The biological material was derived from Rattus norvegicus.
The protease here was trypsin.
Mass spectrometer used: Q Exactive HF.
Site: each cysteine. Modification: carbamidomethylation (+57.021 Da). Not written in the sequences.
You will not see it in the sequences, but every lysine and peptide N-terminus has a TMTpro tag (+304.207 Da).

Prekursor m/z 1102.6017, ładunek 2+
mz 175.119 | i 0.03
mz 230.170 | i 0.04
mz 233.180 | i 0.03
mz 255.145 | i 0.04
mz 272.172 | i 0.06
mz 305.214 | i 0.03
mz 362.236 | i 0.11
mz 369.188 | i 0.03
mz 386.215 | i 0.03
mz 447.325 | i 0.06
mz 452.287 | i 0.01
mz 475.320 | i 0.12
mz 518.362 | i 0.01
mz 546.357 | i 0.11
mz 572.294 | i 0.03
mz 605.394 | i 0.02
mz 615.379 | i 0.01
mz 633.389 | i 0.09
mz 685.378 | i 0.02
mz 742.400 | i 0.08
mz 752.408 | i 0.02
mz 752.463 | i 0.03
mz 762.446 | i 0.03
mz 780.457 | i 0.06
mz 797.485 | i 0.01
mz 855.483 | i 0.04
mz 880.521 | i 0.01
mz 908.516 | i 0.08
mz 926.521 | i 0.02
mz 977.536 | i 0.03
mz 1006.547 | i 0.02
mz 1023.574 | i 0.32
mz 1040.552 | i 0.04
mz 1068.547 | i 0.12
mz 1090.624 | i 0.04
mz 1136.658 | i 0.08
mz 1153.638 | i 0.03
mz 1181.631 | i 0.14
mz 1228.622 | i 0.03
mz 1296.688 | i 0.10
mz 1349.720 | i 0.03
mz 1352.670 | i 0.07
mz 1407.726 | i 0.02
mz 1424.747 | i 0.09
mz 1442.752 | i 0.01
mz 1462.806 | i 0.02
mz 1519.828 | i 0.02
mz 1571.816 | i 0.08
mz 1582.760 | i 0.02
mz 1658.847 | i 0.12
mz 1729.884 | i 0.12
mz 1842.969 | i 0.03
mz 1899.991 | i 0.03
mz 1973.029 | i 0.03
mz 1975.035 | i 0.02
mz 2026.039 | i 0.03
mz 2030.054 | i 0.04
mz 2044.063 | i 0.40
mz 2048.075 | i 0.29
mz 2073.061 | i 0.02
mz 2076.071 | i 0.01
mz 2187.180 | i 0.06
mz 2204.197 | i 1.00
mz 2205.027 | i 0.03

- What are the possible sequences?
  GIASFQCLPALGLWNPR
Certainty: 0.99

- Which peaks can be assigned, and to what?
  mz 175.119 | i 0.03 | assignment y_1
mz 230.170 | i 0.04 | assignment ?
mz 233.180 | i 0.03 | assignment ?
mz 255.145 | i 0.04 | assignment y_2-17
mz 272.172 | i 0.06 | assignment y_2
mz 305.214 | i 0.03 | assignment tag ion
mz 362.236 | i 0.11 | assignment b_1
mz 369.188 | i 0.03 | assignment y_3-17
mz 386.215 | i 0.03 | assignment y_3
mz 447.325 | i 0.06 | assignment a_2
mz 452.287 | i 0.01 | assignment internal PALGL
mz 475.320 | i 0.12 | assignment b_2
mz 518.362 | i 0.01 | assignment a_3
mz 546.357 | i 0.11 | assignment b_3
mz 572.294 | i 0.03 | assignment y_4
mz 605.394 | i 0.02 | assignment a_4
mz 615.379 | i 0.01 | assignment b_4-18
mz 633.389 | i 0.09 | assignment b_4
mz 685.378 | i 0.02 | assignment y_5
mz 742.400 | i 0.08 | assignment y_6
mz 752.408 | i 0.02 | assignment ?
mz 752.463 | i 0.03 | assignment a_5
mz 762.446 | i 0.03 | assignment b_5-18
mz 780.457 | i 0.06 | assignment b_5
mz 797.485 | i 0.01 | assignment ?
mz 855.483 | i 0.04 | assignment y_7
mz 880.521 | i 0.01 | assignment a_6
mz 908.516 | i 0.08 | assignment b_6
mz 926.521 | i 0.02 | assignment y_8
mz 977.536 | i 0.03 | assignment ?
mz 1006.547 | i 0.02 | assignment y_9-17
mz 1023.574 | i 0.32 | assignment y_9
mz 1040.552 | i 0.04 | assignment a_7
mz 1068.547 | i 0.12 | assignment b_7
mz 1090.624 | i 0.04 | assignment ?
mz 1136.658 | i 0.08 | assignment y_10
mz 1153.638 | i 0.03 | assignment a_8
mz 1181.631 | i 0.14 | assignment b_8
mz 1228.622 | i 0.03 | assignment ?
mz 1296.688 | i 0.10 | assignment y_11
mz 1349.720 | i 0.03 | assignment b_10
mz 1352.670 | i 0.07 | assignment ?
mz 1407.726 | i 0.02 | assignment y_12-17
mz 1424.747 | i 0.09 | assignment y_12
mz 1442.752 | i 0.01 | assignment ?
mz 1462.806 | i 0.02 | assignment b_11
mz 1519.828 | i 0.02 | assignment b_12
mz 1571.816 | i 0.08 | assignment y_13
mz 1582.760 | i 0.02 | assignment ?
mz 1658.847 | i 0.12 | assignment y_14
mz 1729.884 | i 0.12 | assignment y_15
mz 1842.969 | i 0.03 | assignment y_16
mz 1899.991 | i 0.03 | assignment ?
mz 1973.029 | i 0.03 | assignment ?
mz 1975.035 | i 0.02 | assignment ?
mz 2026.039 | i 0.03 | assignment ?
mz 2030.054 | i 0.04 | assignment ?
mz 2044.063 | i 0.40 | assignment ?
mz 2048.075 | i 0.29 | assignment ?
mz 2073.061 | i 0.02 | assignment ?
mz 2076.071 | i 0.01 | assignment ?
mz 2187.180 | i 0.06 | assignment ?
mz 2204.197 | i 1.00 | assignment p
mz 2205.027 | i 0.03 | assignment ?

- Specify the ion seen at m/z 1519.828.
  m/z 1519.828 is labelled b_12, which refers to the first 12 residues (GIASFQCLPALG), charge 1+.

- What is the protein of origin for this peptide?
  Adhesion G protein-coupled receptor L1 (Adgrl1, O88917), residues 509 to 525.

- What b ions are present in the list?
  b1, b2, b3, b4, b5, b6, b7, b8, b10, b11 and b12.